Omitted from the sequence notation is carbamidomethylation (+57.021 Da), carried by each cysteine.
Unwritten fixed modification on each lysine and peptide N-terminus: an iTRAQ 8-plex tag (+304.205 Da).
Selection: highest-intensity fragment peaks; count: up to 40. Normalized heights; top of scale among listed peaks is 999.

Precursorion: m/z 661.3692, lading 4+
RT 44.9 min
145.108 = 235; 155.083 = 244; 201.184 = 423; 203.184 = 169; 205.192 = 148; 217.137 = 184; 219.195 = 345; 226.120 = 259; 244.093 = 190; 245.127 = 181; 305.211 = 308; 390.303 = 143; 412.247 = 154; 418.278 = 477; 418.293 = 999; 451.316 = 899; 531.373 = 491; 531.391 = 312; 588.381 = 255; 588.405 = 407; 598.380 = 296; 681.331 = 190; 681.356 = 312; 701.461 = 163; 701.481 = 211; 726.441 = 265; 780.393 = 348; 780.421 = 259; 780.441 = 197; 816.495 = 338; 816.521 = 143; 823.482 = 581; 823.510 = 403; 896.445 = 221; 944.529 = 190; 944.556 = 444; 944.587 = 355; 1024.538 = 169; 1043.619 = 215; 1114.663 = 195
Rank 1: IIGLDQVAGM[+15.9949]SETALPGAFK
Assignment confidence: firm
Also possible: -
Modifications: oxidation on M10 | Calculated monoisotopic mass: 2641.4610 Da | Backbone bonds with an ion: 12 of 19 | Protein match: Myosin-9 (MYH9, A0ABI7YXZ1) | Protein's organism: Felis catus | Precursor neutral mass: 2641.448 Da | Stretches of unproven order: G9-L15, G17-A18
Peak annotations: y1 at 451.316; y2 at 598.380; y4 at 726.441; y5 at 823.510; y5 2+ at 412.247; b1 at 418.293; b2 at 531.373; b3 at 588.405; b4 at 701.481; b5 at 816.521; b6 at 944.587; b7 at 1043.619; b8 at 1114.663; a1 at 390.303; internal-DQ at 244.093; intact tag at 305.211

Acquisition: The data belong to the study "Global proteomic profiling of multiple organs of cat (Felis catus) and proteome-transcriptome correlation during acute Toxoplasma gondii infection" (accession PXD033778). Taxonomy: Felis catus. Experimental condition: time: 7 days post-infection. Proteins were proteolysed with trypsin. Mass spectrometer used: TripleTOF 5600.